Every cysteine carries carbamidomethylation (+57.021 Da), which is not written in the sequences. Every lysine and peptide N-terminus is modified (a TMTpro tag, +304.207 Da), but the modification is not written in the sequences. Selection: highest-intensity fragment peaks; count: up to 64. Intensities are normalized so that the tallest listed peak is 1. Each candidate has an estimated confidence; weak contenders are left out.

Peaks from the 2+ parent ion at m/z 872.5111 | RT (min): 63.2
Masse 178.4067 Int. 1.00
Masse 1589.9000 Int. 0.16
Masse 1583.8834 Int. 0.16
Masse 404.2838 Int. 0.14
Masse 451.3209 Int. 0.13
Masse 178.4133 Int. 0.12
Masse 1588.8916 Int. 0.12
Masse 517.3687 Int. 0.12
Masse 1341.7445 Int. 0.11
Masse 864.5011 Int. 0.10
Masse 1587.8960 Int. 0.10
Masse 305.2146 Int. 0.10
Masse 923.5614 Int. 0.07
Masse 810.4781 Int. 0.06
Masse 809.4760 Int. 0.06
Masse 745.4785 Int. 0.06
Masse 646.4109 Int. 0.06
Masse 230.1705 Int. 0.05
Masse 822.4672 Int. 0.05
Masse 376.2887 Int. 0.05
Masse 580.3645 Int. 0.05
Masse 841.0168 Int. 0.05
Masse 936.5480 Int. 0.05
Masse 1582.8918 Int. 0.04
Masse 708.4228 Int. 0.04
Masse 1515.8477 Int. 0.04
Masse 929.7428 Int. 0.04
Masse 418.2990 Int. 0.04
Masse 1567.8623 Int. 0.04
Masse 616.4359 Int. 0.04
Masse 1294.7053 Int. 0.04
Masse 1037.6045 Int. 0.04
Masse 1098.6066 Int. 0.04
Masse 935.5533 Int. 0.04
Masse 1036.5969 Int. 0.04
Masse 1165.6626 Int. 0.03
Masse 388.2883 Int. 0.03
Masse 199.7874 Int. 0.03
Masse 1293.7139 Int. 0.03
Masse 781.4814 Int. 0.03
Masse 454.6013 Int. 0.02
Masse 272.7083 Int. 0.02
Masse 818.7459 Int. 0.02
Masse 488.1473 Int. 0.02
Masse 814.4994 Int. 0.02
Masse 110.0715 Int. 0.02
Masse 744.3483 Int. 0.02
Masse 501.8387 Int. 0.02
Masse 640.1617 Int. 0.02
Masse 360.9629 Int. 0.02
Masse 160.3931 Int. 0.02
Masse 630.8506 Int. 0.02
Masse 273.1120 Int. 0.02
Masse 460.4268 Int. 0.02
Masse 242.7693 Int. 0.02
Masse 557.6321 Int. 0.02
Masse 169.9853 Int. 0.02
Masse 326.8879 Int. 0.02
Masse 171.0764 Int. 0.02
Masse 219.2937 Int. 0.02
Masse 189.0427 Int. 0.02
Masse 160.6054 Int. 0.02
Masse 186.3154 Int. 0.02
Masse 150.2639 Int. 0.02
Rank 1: VLEYLNQEK
Probability: 0.99
Mods: only the fixed ones | Molecular formula: C67[13C]14H132N14[15N]4O23 | Theoretical neutral mass: 1743.0064 Da | Mass error: +0.7 ppm | Backbone bonds with an ion: 8 of 8 | Residues the ladder does not order: none
Interpreted peaks:
451.3209  y1
580.3645  y2
708.4228  y3
822.4672  y4
935.5533  y5
1098.6066  y6
404.2838  b1
517.3687  b2
646.4109  b3
809.4760  b4
1036.5969  b6
1293.7139  b8
376.2887  a1
781.4814  a4
305.2146  tag ion
810.4781  b4+i
1037.6045  b6+i

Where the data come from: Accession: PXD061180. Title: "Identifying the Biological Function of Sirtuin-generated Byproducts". Taxonomy: Homo sapiens. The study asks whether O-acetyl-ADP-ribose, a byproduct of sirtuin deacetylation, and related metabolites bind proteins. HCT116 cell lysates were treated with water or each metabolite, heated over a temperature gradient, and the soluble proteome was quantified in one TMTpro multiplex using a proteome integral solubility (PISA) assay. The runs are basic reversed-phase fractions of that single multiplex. Conditions of this sample: strain: HCT116; material: cell lysate; extract: soluble fraction after 48-58 °C heat gradient; multiplexed treatments: water control, O-acetyl-ADP-ribose, ADP-ribose, nicotinamide, NAD, AMP (1 mM each). Enzymatic digestion was performed using trypsin. The spectra come from Orbitrap Fusion Lumos, and fragmentation was by HCD.